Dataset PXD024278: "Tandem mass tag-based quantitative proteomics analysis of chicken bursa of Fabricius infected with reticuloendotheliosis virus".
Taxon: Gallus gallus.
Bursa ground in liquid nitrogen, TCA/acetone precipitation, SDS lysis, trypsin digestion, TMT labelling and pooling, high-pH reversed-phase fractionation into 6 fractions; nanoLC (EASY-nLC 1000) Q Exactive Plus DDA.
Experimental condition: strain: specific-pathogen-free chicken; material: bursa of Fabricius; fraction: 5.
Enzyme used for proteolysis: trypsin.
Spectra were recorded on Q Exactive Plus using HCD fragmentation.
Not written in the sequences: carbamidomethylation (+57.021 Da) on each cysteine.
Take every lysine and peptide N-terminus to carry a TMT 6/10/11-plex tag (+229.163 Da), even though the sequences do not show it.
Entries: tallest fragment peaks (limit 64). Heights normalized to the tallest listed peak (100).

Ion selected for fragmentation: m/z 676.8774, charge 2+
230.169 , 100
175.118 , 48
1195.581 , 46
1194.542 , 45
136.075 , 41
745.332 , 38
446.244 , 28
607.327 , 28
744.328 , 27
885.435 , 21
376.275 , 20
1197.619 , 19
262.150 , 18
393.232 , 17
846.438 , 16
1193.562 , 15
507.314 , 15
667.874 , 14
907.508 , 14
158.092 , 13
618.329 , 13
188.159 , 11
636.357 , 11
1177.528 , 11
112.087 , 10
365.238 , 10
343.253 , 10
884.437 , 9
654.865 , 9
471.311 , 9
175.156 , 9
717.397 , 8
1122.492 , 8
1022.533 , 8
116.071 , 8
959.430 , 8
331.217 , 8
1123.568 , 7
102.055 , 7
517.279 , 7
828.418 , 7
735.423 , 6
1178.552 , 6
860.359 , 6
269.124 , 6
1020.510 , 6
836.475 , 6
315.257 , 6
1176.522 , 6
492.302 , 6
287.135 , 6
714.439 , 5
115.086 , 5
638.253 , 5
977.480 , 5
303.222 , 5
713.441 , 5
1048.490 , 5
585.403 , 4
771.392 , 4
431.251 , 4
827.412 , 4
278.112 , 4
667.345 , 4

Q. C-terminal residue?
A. Lysine (K)

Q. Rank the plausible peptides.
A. TDATVEMK
Estimated confidence: confident

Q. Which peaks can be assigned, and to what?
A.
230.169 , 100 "whole tag"
175.118 , 48 "?"
1195.581 , 46 "?"
1194.542 , 45 "?"
136.075 , 41 "?"
745.332 , 38 "?"
446.244 , 28 "b2"
607.327 , 28 "?"
744.328 , 27 "?"
885.435 , 21 "?"
376.275 , 20 "y1"
1197.619 , 19 "?"
262.150 , 18 "?"
393.232 , 17 "?"
846.438 , 16 "b6"
1193.562 , 15 "?"
507.314 , 15 "y2"
667.874 , 14 "precursor-H2O^2"
907.508 , 14 "y6"
158.092 , 13 "?"
618.329 , 13 "b4"
188.159 , 11 "?"
636.357 , 11 "y3"
1177.528 , 11 "?"
112.087 , 10 "?"
365.238 , 10 "?"
343.253 , 10 "?"
884.437 , 9 "?"
654.865 , 9 "?"
471.311 , 9 "?"
175.156 , 9 "?"
717.397 , 8 "b5"
1122.492 , 8 "?"
1022.533 , 8 "y7"
116.071 , 8 "?"
959.430 , 8 "?"
331.217 , 8 "b1"
1123.568 , 7 "?"
102.055 , 7 "imm E"
517.279 , 7 "b3"
828.418 , 7 "b6-H2O"
735.423 , 6 "y4"
1178.552 , 6 "?"
860.359 , 6 "?"
269.124 , 6 "?"
1020.510 , 6 "?"
836.475 , 6 "y5"
315.257 , 6 "?"
1176.522 , 6 "?"
492.302 , 6 "?"
287.135 , 6 "?"
714.439 , 5 "?"
115.086 , 5 "?"
638.253 , 5 "?"
977.480 , 5 "b7"
303.222 , 5 "a1"
713.441 , 5 "?"
1048.490 , 5 "?"
585.403 , 4 "?"
771.392 , 4 "?"
431.251 , 4 "?"
827.412 , 4 "?"
278.112 , 4 "?"
667.345 , 4 "?"
Probable co-eluting peptide: YVDYGGYER (2+), giving y1 = 175.118, b2 = 492.302, b3 = 607.327, y6 = 744.328, b5 = 827.412, b6 = 884.437